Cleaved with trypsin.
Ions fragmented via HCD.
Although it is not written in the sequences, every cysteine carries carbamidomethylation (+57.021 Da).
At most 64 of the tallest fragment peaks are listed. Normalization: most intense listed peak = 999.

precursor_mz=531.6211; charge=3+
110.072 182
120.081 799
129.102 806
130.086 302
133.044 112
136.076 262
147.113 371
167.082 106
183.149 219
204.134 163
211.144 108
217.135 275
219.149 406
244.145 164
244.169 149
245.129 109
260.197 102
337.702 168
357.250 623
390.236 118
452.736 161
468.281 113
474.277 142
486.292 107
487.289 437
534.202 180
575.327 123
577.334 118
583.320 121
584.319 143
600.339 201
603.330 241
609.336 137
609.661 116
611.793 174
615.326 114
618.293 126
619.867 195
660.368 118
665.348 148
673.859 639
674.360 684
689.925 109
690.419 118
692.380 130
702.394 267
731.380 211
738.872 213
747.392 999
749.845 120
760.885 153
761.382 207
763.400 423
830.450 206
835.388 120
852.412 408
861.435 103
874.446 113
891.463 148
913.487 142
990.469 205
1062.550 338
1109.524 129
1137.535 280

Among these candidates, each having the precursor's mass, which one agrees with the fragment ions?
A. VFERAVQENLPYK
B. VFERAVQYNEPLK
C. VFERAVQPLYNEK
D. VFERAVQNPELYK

B (VFERAVQYNEPLK). Per candidate, the matched b and y ions number 9 for A, 13 for B, 9 for C and 9 for D.

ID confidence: high, 99%
Assigned peaks: 120.081 [imm. F], 129.102 [y1-H2O], 130.086 [y1-NH3], 136.076 [imm. Y], 147.113 [y1], 183.149 [internal-PL-CO], 211.144 [internal-PL], 219.149 [a2], 260.197 [y2], 357.250 [y3], 468.281 [y4-H2O], 486.292 [y4], 575.327 [a5], 600.339 [y5], 603.330 [b5], 609.336 [y10(2+)], 665.348 [y11-NH3(2+)], 673.859 [y11(2+)], 674.360 [y11(2+)+i], 702.394 [b6], 738.872 [y12-NH3(2+)], 747.392 [y12(2+)], 763.400 [y6], 830.450 [b7], 891.463 [y7]